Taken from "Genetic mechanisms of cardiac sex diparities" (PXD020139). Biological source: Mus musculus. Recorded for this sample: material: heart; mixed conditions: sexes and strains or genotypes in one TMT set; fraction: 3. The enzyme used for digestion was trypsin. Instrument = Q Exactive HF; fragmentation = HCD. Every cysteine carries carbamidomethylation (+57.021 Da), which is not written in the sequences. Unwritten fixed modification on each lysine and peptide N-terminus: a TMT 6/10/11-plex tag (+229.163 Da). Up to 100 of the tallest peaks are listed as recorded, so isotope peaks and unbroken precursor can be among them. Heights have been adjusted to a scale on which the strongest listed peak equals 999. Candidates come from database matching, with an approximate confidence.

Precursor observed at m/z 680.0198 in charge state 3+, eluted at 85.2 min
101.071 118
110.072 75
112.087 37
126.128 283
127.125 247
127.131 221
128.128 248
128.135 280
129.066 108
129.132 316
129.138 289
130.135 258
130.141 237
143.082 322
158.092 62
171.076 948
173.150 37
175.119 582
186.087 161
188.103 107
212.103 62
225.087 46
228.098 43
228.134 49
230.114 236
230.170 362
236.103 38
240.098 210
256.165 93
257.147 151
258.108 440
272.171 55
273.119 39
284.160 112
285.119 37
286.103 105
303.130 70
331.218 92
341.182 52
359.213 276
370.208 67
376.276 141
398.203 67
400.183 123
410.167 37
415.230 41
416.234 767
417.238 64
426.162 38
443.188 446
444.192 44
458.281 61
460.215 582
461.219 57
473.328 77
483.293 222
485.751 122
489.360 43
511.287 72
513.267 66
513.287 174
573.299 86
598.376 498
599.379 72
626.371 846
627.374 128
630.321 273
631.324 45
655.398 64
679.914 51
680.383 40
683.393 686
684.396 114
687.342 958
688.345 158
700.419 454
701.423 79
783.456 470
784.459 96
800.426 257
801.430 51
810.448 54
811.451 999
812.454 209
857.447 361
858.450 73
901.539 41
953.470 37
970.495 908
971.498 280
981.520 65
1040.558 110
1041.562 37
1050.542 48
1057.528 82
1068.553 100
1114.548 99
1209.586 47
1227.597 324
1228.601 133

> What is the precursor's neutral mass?
It is 2037.038 Da, since (m/z − 1.00728) × 3 gives that value.

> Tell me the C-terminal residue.
Arginine [R].

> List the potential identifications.
EGPLGQP[Oxidation]GSP[Oxidation]GLGGLP[Oxidation]GDR [highly likely, 90%]

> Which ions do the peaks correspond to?
y_1 175.12; y_4 460.22; y_5 573.30; y_6 630.32; y_7 687.34; y_8 800.43; y_9 857.45; y_10 970.50; y_10 2+ 485.75; y_11 1057.53; y_12 1114.55; y_13 1227.60; b_1 359.21; b_2 416.23; b_3 513.29; b_4 626.37; b_5 683.39; b_6 811.45; b_8 981.52; b_9 1068.55; y_1-NH3 158.09; y_2-NH3 273.12; y_4-NH3 443.19; y_10-NH3 953.47; y_13-H2O 1209.59; b_9-H2O 1050.54; a_1 331.22; a_4 598.38; a_5 655.40; a_6 783.46; a_9 1040.56; internal P[Oxidation]G-CO 143.08; internal P[Oxidation]G 171.08; internal GQ 186.09; internal GLG 228.13; internal P[Oxidation]GS-H2O 240.10; internal P[Oxidation]GS 258.11; internal P[Oxidation]GL 284.16; internal P[Oxidation]GD 286.10; internal P[Oxidation]GLG 341.18; internal P[Oxidation]GLGG 398.20; internal P[Oxidation]GLGGL 511.29; immonium Q 101.07; immonium R-NH3 112.09; intact tag 230.17; reporter 126.13; reporter 127.13; reporter 127.13; reporter 128.13; reporter 128.14; reporter 129.13; reporter 129.14; reporter 130.14; reporter 130.14; b_2 13C 417.24; y_4-NH3 13C 444.19; y_4 13C 461.22; a_4 13C 599.38; b_4 13C 627.37; y_6 13C 631.32; b_5 13C 684.40; y_7 13C 688.35; a_6 13C 784.46; y_8 13C 801.43; b_6 13C 812.45; y_9 13C 858.45; y_10 13C 971.50; a_9 13C 1041.56; y_13 13C 1228.60

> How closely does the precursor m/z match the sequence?
Compared with the calculated m/z (680.0183), the error amounts to +2.2 ppm.